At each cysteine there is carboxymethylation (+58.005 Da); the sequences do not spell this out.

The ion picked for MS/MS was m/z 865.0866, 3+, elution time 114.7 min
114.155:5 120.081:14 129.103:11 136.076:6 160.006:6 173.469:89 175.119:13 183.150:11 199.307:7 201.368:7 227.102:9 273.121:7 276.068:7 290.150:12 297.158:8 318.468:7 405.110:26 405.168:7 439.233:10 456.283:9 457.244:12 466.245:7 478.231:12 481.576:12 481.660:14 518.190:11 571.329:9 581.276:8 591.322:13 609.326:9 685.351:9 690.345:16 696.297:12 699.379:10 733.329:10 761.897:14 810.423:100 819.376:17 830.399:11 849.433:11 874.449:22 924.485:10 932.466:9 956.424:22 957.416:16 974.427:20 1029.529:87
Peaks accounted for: 175.119 -> y1+; 290.150 -> y2+; 405.168 -> y3+; 690.345 -> y6+; 819.376 -> y7+; 932.466 -> y8+; 1029.529 -> y9+; 761.897 -> y14++; 810.423 -> y15++; 276.068 -> b2+; 405.110 -> b3+; 518.190 -> b4+; 733.329 -> b6+; 974.427 -> b9+; 273.121 -> y2-NH3+; 956.424 -> b9-H2O+; 957.416 -> b9-NH3+; 227.102 -> int PE; 478.231 -> int PPGPE
Plausible peptides: {"CNELKSPGSPPGPELPIETALDDR": "confident"}
PTMs: only the fixed ones; Elemental formula: C110H177N29O41S; Calculated mass: 2592.2377 Da; Protein: Partitioning defective 3 homolog (PARD3, Q8TEW0); Precursor neutral mass: 2592.238 Da; Order not shown by the fragments: C1-N2, K5-S6, P7-S9, P11-L15, T19-L21

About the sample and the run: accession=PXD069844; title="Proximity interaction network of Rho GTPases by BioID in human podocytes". The sample originates from Homo sapiens. Sample conditions: material: immortalized podocytes, streptavidin pulldown; treatment: BioID bait Cdc42; genotype: wild type. Cleavage enzyme: trypsin. Measurements were performed with Orbitrap Fusion as the instrument.